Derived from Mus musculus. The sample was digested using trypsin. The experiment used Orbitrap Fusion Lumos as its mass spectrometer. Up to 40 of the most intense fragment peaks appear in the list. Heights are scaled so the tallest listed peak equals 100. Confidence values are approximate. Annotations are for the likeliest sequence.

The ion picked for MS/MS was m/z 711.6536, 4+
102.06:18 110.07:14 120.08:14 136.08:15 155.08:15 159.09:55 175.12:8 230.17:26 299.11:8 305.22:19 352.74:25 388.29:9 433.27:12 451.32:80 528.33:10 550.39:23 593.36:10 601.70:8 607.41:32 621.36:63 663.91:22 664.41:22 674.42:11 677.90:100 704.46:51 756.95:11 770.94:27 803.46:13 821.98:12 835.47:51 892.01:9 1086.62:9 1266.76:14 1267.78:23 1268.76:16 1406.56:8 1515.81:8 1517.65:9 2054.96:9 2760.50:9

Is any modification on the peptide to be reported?
Yes. Mods: a TMTpro tag on the N-terminus, a TMTpro tag on K1 and a TMTpro tag on K17.

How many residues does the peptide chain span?
It contains 17 residues.

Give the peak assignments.
102.06 is imm(E), 120.08 is imm(F), 155.08 is int PG, 159.09 is imm(W), 305.22 is cleaved tag, 352.74 is y4 2+, 451.32 is y1, 528.33 is b4 2+, 550.39 is y2, 607.41 is y3, 621.36 is b6 2+, 677.90 is b7 2+, 704.46 is y4, 770.94 is b8 2+, 835.47 is b9 2+, 892.01 is b10 2+

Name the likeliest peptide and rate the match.
[TMTpro]-K[TMTpro]GFNEGLWEIENNPGVK[TMTpro]
Assignment confidence: 0.99
Not ruled out: none in contention

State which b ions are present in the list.
b4, b6, b7, b8, b9 and b10.